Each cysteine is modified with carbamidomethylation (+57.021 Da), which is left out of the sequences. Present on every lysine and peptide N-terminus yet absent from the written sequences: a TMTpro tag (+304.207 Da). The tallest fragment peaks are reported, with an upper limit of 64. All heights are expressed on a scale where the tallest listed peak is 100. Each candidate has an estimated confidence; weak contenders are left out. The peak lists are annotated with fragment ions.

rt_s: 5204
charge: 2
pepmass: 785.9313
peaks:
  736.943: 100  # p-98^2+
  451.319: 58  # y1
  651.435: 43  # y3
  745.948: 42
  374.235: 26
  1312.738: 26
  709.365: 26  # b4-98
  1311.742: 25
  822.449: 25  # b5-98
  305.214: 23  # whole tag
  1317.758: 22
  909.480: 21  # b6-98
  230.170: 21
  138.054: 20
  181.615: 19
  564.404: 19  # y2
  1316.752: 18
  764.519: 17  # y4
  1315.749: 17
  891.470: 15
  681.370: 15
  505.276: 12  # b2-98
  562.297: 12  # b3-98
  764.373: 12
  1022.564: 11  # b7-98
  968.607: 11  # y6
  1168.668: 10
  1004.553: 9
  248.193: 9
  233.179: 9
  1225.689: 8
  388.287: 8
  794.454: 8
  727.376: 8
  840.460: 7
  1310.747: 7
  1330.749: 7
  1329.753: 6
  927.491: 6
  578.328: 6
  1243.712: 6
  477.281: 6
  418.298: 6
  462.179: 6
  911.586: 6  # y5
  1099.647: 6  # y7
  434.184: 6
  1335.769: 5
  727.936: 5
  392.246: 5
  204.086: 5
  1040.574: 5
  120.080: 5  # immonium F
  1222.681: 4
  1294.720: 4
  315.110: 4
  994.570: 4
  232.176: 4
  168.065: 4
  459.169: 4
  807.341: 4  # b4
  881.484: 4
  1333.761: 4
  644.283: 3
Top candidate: S(+79.97)MGFLSIK
ID confidence: almost certain, 99%
Competing matches: none found
Mods: phosphorylation on S1; Chemical formula: C56[13C]14H118N11[15N]4O20PS; Monoisotopic mass: 1569.8487 Da; Mass error: -0.4 ppm; Cleavages seen: 7 of 7; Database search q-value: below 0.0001; Source protein: Tyrosine-protein phosphatase non-receptor type 13 (PTPN13, Q12923); Precursor neutral mass: 1569.848 Da; Residues whose order the peaks leave open: none

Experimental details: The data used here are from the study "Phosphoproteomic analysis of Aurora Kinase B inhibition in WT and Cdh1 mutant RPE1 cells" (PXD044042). The specimen is from Homo sapiens. Sample conditions: strain: RPE1; material: cells; tmt mix: wild type and Cdh1 mutant, barasertib and untreated. Protease used: trypsin. Recorded with HCD fragmentation (instrument: Orbitrap Eclipse).